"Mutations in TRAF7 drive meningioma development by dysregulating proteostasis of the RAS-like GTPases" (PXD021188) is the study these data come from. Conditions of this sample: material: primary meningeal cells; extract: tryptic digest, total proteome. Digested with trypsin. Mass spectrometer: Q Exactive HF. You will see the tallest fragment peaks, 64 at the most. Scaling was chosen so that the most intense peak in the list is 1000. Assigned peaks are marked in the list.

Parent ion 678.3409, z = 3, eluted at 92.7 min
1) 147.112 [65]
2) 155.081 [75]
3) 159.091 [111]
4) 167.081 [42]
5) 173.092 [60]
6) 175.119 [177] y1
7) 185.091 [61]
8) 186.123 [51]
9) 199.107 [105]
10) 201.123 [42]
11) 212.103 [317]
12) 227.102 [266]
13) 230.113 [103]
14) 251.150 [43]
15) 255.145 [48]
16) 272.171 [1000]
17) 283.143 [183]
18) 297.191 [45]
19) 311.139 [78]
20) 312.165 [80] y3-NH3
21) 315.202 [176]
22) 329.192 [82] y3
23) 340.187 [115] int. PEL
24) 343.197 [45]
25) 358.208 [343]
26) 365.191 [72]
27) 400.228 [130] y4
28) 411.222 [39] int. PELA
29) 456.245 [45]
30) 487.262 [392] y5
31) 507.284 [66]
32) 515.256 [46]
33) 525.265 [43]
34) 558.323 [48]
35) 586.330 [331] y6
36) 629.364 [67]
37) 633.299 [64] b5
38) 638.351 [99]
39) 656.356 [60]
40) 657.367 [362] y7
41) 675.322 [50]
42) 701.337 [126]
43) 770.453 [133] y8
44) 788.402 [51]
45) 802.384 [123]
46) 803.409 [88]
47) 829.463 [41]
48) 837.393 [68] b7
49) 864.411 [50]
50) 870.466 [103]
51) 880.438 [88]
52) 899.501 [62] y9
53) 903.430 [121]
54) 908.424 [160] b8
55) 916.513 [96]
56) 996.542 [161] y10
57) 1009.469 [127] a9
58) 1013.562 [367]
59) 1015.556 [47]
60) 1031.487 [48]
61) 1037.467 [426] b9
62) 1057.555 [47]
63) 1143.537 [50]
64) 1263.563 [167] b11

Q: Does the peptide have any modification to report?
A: No, there is none to report.

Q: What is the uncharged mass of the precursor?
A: 2032.001 Da; that is (m/z − 1.00728) times 3.

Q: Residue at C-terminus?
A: Arginine, i.e. R.

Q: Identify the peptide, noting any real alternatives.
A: AFREEFGAEPELAVSAPGR
Estimated confidence: very strong

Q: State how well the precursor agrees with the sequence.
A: Against the calculated m/z of 678.3411, the error is -0.3 ppm.

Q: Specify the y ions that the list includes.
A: y1, y3, y4, y5, y6, y7, y8, y9 and y10.